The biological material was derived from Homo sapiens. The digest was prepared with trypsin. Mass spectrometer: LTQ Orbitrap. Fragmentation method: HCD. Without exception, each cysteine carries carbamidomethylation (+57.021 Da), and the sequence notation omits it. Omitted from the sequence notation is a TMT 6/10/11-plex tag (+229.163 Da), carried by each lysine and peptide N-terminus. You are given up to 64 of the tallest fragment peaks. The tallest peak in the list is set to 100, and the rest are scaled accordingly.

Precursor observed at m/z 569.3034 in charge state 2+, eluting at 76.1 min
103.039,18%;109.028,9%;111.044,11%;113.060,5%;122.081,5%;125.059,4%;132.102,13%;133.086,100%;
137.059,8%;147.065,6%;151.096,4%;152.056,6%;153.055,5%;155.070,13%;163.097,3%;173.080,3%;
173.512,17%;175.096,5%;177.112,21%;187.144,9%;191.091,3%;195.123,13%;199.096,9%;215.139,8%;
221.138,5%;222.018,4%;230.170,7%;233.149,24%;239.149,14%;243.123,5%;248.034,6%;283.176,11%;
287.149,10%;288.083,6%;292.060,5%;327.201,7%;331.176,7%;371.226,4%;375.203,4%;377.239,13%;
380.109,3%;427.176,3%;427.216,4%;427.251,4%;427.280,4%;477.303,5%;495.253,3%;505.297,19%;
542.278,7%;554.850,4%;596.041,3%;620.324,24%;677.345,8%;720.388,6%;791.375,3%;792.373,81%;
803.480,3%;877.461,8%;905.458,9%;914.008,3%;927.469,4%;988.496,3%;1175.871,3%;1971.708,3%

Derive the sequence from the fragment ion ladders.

The precursor ion (m/z 569.3034, charge 2+) has a neutral mass of 1136.592 Da.

Reading from the N-terminal end, the b series starts at a proton (1.007):
b1 377.239: +376.232 = F with the terminal +229.16
b2 505.297: +128.058 = Q
b3 620.324: +115.027 = D
b4 677.345: +57.021 = G
b5 792.373: +115.028 = D
b6 905.458: +113.085 = L/I
The whole peptide (MH+ - H2O) lies 214.13 above the last b ion, matching a mass that would fit L/I + T

Combined: FQDGDL<gap 214.13>. These steps give only the mass of each gap. Leu and Ile weigh the same, so both are written L.

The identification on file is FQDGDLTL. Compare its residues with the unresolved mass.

214.13 = TL (calculated 214.132)
Peptide mass: 1136.592 Da (calculated).

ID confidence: 99%
Annotation: 132.102 y1, 215.139 y2-H2O, 230.170 cleaved tag, 233.149 y2, 288.083 internal-DGD, 377.239 b1, 477.303 a2, 505.297 b2, 620.324 b3, 677.345 b4, 792.373 b5, 877.461 a6, 905.458 b6, 988.496 b7-H2O